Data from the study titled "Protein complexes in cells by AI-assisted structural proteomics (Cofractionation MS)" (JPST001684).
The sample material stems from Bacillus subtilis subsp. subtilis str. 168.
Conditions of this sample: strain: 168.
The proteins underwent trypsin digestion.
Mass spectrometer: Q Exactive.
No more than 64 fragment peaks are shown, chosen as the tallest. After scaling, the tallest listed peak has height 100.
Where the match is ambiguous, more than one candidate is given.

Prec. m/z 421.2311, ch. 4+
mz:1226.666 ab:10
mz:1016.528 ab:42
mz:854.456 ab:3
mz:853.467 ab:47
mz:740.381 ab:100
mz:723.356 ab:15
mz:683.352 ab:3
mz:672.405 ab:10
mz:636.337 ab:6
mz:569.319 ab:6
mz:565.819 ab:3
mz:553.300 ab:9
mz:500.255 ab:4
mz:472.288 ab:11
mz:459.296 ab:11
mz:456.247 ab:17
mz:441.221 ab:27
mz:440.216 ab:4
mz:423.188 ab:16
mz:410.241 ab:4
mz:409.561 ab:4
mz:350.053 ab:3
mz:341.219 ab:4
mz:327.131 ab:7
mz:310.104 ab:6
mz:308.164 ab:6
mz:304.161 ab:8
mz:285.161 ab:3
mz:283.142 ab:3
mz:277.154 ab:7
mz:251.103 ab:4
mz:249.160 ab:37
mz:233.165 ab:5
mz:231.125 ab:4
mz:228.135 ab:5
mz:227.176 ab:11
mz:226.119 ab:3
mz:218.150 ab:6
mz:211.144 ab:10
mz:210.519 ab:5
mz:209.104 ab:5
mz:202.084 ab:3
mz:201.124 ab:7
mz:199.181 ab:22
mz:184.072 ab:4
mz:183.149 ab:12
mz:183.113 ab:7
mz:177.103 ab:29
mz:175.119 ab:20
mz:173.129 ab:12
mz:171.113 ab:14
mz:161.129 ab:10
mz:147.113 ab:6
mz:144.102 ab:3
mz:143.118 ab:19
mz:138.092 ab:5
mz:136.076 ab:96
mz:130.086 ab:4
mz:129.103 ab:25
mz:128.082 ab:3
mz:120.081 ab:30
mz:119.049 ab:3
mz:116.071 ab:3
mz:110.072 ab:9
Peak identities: {"immonium H": 110.072, "immonium Y": 136.076, "internal IG-CO": 143.118, "internal IG": 171.113, "y1+": 175.119, "internal PL-CO": 183.149, "a2+": 199.181, "internal PL": 211.144, "b2+": 227.176, "internal LN": 228.135, "internal LY-CO": 249.160, "internal LY": 277.154, "y4++": 285.161, "y2+": 304.161, "internal NDP": 327.131, "b3+": 341.219, "y10+++": 409.561, "internal LNDP": 440.216, "y3+": 441.221, "b4+": 456.247, "y8-NH3++": 500.255, "b5+": 553.300, "y4+": 569.319, "y6-NH3+": 723.356, "y6+": 740.381, "y7+": 853.467, "y8+": 1016.528, "y10+": 1226.666}
Proposed peptides:
- LLNDPLYIGNKHER, 0.99
Mods: none | Theoretical neutral mass: 1680.8948 Da | Error: +0.3 ppm | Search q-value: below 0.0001 | Protein: NAD-dependent malic enzyme 2 (maeA, P45868) | Taxon: Bacillus subtilis | Measured neutral mass: 1680.895 Da